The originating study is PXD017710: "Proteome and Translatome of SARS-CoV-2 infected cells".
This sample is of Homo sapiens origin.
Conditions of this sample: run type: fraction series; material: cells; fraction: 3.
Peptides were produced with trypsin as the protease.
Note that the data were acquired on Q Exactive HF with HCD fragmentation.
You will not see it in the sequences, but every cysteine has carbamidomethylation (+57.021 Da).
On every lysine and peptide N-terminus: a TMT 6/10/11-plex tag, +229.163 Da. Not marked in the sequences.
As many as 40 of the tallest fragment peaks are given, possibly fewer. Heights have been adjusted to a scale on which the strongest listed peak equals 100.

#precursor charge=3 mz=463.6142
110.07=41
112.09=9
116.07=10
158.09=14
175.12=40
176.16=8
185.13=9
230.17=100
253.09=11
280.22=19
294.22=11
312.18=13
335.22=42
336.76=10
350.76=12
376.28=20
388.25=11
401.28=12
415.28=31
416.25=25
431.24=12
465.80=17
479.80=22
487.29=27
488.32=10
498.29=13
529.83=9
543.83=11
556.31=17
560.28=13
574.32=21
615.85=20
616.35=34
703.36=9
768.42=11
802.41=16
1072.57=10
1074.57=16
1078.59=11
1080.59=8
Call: KLEEQQR
Confidence in the match: secure, 99%
Theoretical neutral mass: 1387.8189 Da; Bond coverage: 6 of 6; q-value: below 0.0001; Observed mass: 1387.821 Da; Order taken from the database: none
Peak annotations: 175.12 y1; 431.24 y3; 560.28 y4; 802.41 y6; 294.22 b1 2+; 350.76 b2 2+; 415.28 b3 2+; 479.80 b4 2+; 543.83 b5 2+; 158.09 y1-NH3; 112.09 immonium R-NH3; 230.17 tag ion